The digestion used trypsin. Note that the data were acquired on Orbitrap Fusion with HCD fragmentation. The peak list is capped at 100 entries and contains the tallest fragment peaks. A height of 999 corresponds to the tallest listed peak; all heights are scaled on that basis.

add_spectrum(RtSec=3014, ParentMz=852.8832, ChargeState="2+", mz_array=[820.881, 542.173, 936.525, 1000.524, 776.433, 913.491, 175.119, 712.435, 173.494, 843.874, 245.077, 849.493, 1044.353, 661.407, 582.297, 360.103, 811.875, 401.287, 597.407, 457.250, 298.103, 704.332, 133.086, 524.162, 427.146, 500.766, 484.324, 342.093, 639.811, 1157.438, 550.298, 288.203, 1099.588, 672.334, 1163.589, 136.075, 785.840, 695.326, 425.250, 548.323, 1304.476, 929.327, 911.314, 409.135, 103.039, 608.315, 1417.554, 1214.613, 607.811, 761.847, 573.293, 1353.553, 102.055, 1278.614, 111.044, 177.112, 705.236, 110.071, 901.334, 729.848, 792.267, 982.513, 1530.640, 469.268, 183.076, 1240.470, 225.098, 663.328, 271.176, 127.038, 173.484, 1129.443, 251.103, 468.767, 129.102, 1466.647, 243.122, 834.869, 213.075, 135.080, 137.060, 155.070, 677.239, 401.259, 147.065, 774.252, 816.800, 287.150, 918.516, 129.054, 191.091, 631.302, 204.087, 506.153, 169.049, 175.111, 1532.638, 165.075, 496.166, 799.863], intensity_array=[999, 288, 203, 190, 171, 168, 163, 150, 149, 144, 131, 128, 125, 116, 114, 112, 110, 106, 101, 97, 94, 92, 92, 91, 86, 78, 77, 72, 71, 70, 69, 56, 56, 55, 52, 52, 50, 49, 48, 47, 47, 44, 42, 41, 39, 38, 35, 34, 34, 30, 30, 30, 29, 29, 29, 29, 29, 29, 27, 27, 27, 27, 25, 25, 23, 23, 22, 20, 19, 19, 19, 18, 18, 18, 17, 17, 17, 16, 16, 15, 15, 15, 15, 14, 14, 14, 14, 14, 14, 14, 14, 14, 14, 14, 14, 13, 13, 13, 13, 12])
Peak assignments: 175.12 y(1)+, 288.20 y(2)+, 401.29 y(3)+, 548.32 y(4)+, 661.41 y(5)+, 776.43 y(6)+, 913.49 y(7)+, 457.25 y(7)++, 1000.52 y(8)+, 500.77 y(8)++, 1163.59 y(9)+, 582.30 y(9)++, 1278.61 y(10)+, 639.81 y(10)++, 704.33 y(11)++, 761.85 y(12)++, 183.08 b(2)+, 298.10 b(3)+, 427.15 b(4)+, 542.17 b(5)+, 705.24 b(6)+, 792.27 b(7)+, 929.33 b(8)+, 1044.35 b(9)+, 1157.44 b(10)+, 1304.48 b(11)+, 1417.55 b(12)+, 1530.64 b(13)+, 271.18 y(2)-NH3+, 484.32 y(4)-CH4SO+, 597.41 y(5)-CH4SO+, 712.44 y(6)-CH4SO+, 849.49 y(7)-CH4SO+, 425.25 y(7)-CH4SO++, 936.53 y(8)-CH4SO+, 982.51 y(8)-H2O+, 468.77 y(8)-CH4SO++, 1099.59 y(9)-CH4SO+, 550.30 y(9)-CH4SO++, 573.29 y(9)-H2O++, 1214.61 y(10)-CH4SO+, 607.81 y(10)-CH4SO++, 631.30 y(10)-NH3++, 672.33 y(11)-CH4SO++, 695.33 y(11)-H2O++, 729.85 y(12)-CH4SO++, 409.14 b(4)-H2O+, 524.16 b(5)-H2O+, 774.25 b(7)-H2O+, 911.31 b(8)-H2O+, 1240.47 b(11)-CH4SO+, 1353.55 b(12)-CH4SO+, 1466.65 b(13)-CH4SO+, 677.24 a(6)+, 901.33 a(8)+, 1129.44 a(10)+, 820.88 precursor-CH4SO++, 843.87 precursor-H2O++, 225.10 internal SH, 245.08 internal DE, 251.10 internal YS, 342.09 internal DED-H2O, 360.10 internal DED, 102.06 E immonium, 110.07 H immonium, 136.08 Y immonium, 608.32 y(10)-CH4SO++ iso1
Suggested sequence: (pyro)-QADEDYSHDLM(ox)LLR
Chance of being right: 0.99
Could also be: -
PTMs: cyclisation to pyroglutamate on the N-terminus and oxidation on M11
Bond coverage: 12 of 13
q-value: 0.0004
Protein: Kallikrein-1 (KLK1, P06870)
Location: 112-125
Taxon: Homo sapiens